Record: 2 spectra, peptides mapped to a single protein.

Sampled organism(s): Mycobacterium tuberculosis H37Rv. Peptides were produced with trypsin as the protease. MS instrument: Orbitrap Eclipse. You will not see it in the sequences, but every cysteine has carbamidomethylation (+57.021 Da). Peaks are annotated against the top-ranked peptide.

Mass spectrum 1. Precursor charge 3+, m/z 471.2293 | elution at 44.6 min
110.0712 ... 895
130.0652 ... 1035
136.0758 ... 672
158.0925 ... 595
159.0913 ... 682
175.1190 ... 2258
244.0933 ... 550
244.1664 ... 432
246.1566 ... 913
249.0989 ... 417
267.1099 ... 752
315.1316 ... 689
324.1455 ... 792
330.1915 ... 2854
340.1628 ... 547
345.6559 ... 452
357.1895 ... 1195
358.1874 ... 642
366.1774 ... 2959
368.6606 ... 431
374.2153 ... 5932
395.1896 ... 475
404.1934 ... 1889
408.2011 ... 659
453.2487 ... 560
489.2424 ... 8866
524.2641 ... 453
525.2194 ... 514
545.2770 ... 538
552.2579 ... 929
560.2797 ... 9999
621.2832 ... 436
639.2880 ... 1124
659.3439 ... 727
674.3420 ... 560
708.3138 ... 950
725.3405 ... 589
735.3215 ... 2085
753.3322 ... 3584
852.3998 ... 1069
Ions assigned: 110.07 (immonium H), 158.09 (y1-NH3), 159.09 (immonium W), 175.12 (y1), 244.09 (internal DQ), 246.16 (y2), 249.10 (internal EH-H2O), 267.11 (internal EH), 315.13 (internal ADQ), 324.15 (internal HW), 357.19 (y3-NH3), 366.18 (b3), 368.66 (b6-NH3 2+), 374.22 (y3), 395.19 (y10 3+), 489.24 (y4), 524.26 (a4), 525.22 (internal HWSN), 552.26 (b4), 560.28 (y5), 621.28 (b5-H2O), 639.29 (b5), 659.34 (y6), 725.34 (a6), 735.32 (b6-H2O), 753.33 (b6), 852.40 (b7)
Sequences that fit:
1. VEHWSNVADQAR [0.99]

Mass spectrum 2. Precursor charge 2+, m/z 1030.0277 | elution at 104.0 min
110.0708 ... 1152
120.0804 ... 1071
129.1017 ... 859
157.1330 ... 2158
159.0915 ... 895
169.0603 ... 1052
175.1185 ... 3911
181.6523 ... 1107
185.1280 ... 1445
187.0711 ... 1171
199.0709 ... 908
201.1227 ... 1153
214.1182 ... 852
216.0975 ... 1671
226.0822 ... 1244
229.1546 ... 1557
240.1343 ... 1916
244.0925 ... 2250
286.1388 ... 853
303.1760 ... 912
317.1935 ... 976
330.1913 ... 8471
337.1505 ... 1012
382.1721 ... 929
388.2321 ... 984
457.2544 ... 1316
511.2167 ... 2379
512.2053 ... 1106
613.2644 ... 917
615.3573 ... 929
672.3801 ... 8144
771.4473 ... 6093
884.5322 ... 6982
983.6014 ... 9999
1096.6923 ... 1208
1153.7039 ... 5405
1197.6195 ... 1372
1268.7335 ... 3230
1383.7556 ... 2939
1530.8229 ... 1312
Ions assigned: 120.08 (immonium F), 157.13 (internal LA-CO), 169.06 (b2-H2O), 175.12 (y1), 185.13 (internal LA), 187.07 (b2), 214.12 (internal VN), 216.10 (internal NE-CO), 226.08 (internal NE-H2O), 244.09 (internal NE), 286.14 (b3), 317.19 (y3), 382.17 (b4-H2O), 388.23 (y4), 511.22 (b5-H2O), 512.21 (b5-NH3), 615.36 (y7), 672.38 (y8), 771.45 (y9), 884.53 (y10), 983.60 (y11), 1096.69 (y12), 1153.70 (y13), 1268.73 (y14), 1383.76 (y15), 1530.82 (y16)
Sequences that fit:
1. EGVNEFDDGIVIVGGGLAAAR [0.99]

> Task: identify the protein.
Ferredoxin reductase (Rv0688, P95034).

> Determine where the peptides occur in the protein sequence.
EGVNEFDDGIVIVGGGLAAAR (9-29), VEHWSNVADQAR (300-311).

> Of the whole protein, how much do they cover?
Coverage by residue: 33 of 406 (8%).